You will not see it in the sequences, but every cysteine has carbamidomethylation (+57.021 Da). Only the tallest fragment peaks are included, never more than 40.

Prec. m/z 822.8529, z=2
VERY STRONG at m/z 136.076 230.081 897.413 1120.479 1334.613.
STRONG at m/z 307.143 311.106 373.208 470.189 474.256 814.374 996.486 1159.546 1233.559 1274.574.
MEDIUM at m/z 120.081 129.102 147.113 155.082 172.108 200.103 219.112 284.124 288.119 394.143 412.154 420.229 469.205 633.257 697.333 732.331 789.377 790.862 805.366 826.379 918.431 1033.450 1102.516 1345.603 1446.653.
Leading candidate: YM[+15.9949]TISDEWETPEK (strong)
Modifications: oxidation on M2 | Chemical formula: C72H105N15O27S | Precursor mass error: -6.8 ppm | Explained intensity: 44% | Protein match: Eukaryotic translation initiation factor 3 subunit B (EIF3B, A0A8D3CIM3) | Protein positions: 194-206 | Neutral mass: 1643.691 Da | Stretches of unproven order: Y1-M2, D6-E7, W8-E9, P11-E12
Explained peaks:
* 147.113 = y(1)
* 373.208 = y(3)
* 474.256 = y(4)
* 789.377 = y(6)
* 1033.450 = y(8)
* 1120.479 = y(9)
* 1233.559 = y(10)
* 1334.613 = y(11)
* 311.106 = b(2)
* 412.154 = b(3)
* 129.102 = y(1)-H2O
* 394.143 = b(3)-H2O
* 790.862 = p-CH4SO(2+)
* 136.076 = imm. Y
Likely co-fragmented peptide: QATADYVAEYNICK, 2+, precursor 823.38. Ions: b(2) 200.103, y(2) 307.143, y(3) 420.229, y(5) 697.333, y(6) 826.379, y(7) 897.413, y(8) 996.486, y(9) 1159.546, y(10) 1274.574, y(11) 1345.603, y(12) 1446.653

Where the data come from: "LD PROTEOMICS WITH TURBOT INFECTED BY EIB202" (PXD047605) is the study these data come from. Sample origin: Scophthalmus maximus. For digestion, trypsin was used. Run on Q Exactive HF, fragmented with HCD.